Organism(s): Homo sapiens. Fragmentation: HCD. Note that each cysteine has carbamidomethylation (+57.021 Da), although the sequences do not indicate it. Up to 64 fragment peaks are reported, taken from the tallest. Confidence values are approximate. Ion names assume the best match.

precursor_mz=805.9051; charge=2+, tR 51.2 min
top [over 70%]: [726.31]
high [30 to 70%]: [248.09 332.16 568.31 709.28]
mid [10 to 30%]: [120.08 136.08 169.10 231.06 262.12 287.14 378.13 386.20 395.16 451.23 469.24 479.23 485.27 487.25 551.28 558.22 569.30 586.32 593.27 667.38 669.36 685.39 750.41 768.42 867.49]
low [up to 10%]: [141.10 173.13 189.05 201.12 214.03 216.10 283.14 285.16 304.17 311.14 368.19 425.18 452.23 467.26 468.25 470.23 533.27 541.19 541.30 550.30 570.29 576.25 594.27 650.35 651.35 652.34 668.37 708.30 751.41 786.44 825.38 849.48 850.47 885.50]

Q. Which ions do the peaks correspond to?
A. y(2) +ND = 248.09, y(3) +F = 395.16, y(4) +Y = 558.22, y(6) +PA = 726.31, y(7) +V = 825.38, b(2) +TV = 201.12, b(5) +TNA = 487.25, b(6) +V = 586.32, b(7) +V = 685.39, b(8) +T = 786.44, b(9) +V = 885.50, y(2)-NH3 = 231.06, y(3)-NH3 = 378.13, y(4)-NH3 = 541.19, y(6)-H2O = 708.30, y(6)-NH3 = 709.28, b(5)-H2O = 469.24, b(6)-H2O = 568.31, b(7)-H2O = 667.38, b(8)-H2O = 768.42, b(9)-H2O = 867.49, a(2) = 173.13, int. PA-CO = 141.10, int. PA = 169.10, int. TN = 216.10, int. FN = 262.12, int. YF-CO = 283.14, int. NAV = 285.16, int. TNA = 287.14, int. YF = 311.14, int. PAY = 332.16, int. VTNA = 386.20, int. YFN = 425.18, int. PAYF = 479.23, int. PAYFN = 593.27, imm F = 120.08, imm Y = 136.08

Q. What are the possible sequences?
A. TVTNAVVTVPAYFND (prob. 0.99)

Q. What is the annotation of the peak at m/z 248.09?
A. The ion y(2) gives the peak at m/z 248.09; it corresponds to the last 2 residues (ND), charge 1+.

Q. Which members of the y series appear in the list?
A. y2, y3, y4, y6 and y7.

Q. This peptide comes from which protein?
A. Heat shock cognate 71 kDa protein (HSPA8, P11142), residues 138 to 152.

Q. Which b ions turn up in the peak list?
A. b2, b5, b6, b7, b8 and b9.